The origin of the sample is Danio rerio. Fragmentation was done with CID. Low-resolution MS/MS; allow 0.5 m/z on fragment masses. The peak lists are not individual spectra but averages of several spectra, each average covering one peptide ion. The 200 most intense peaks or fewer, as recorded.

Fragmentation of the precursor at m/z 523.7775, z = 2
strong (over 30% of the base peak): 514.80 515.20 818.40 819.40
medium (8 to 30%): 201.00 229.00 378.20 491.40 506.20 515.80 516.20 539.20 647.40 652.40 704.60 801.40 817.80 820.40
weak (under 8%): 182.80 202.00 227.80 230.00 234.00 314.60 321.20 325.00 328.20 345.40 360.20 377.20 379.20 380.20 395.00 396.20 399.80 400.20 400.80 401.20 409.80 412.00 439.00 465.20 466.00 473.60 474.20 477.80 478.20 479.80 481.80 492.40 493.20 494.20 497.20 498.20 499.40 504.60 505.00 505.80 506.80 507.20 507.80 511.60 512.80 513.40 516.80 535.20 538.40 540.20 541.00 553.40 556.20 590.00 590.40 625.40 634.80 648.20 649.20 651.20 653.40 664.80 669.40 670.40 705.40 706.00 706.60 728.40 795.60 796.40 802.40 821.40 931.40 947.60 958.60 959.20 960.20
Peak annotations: 321.20 y3 +SSK; 378.20 y4 +G; 491.40 y5 +L; 590.40 y6 +V; 647.40 y7 +G; 704.60 y8 +G; 818.40 y9 +N; 947.60 y10 +E; 229.00 b2 +VE; 400.20 b4 +NG; 556.20 b6 +GV; 669.40 b7 +L; 360.20 y4-H2O; 801.40 y9-NH3; 539.20 b6-NH3; 652.40 b7-NH3; 796.40 b9-NH3; 201.00 a2; 515.20 p-H2O^2+; 379.20 y4 13C; 492.40 y5 13C; 540.20 b6-NH3 13C; 653.40 b7-NH3 13C; 670.40 b7 13C; 705.40 y8 13C; 802.40 y9-NH3 13C; 819.40 y9 13C
Likeliest peptide: VENGGVLGSSK
Assignment confidence: near certain, 99%
Matched intensity: 60%
Cleavages seen: 8 of 10